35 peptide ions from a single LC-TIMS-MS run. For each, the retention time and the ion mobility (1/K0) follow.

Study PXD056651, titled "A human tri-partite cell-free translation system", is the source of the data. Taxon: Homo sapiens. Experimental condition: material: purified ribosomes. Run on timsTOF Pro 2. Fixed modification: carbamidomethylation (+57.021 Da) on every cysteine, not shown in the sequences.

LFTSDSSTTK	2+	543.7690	22.7	0.862
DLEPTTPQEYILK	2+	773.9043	75.6	1.075
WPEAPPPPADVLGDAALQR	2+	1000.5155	90.9	1.177
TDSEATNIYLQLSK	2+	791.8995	69.5	1.017
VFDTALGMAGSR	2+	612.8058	60.0	0.925
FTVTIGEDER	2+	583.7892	53.1	0.897
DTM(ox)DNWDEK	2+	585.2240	20.5	0.883
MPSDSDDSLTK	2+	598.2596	24.4	0.880
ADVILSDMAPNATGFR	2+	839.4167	79.9	1.057
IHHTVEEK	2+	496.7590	7.0	0.829
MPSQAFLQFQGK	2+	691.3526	69.3	0.970
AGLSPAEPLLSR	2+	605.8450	63.3	0.917
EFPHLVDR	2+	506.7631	44.4	0.855
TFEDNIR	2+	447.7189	28.5	0.793
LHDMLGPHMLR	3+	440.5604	44.9	0.794
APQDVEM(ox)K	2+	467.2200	9.9	0.803
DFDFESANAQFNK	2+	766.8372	67.7	1.047
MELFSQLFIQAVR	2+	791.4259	104.6	1.034
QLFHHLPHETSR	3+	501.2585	20.2	0.814
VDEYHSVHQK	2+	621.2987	9.0	0.943
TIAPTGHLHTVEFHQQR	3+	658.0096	34.3	0.910
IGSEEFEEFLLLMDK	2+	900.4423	104.9	1.107
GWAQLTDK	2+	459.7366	40.8	0.789
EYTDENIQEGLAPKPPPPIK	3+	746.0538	62.5	0.995
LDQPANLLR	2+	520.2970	53.4	0.874
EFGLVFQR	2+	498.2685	72.1	0.829
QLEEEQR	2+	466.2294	10.0	0.805
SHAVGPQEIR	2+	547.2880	17.2	0.854
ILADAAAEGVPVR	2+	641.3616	56.4	0.935
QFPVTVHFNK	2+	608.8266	55.3	0.939
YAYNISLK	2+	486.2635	52.7	0.827
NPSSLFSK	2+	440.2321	35.6	0.764
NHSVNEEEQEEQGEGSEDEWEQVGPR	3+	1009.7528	45.2	0.973
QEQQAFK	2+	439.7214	11.2	0.811
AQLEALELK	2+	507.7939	58.0	0.858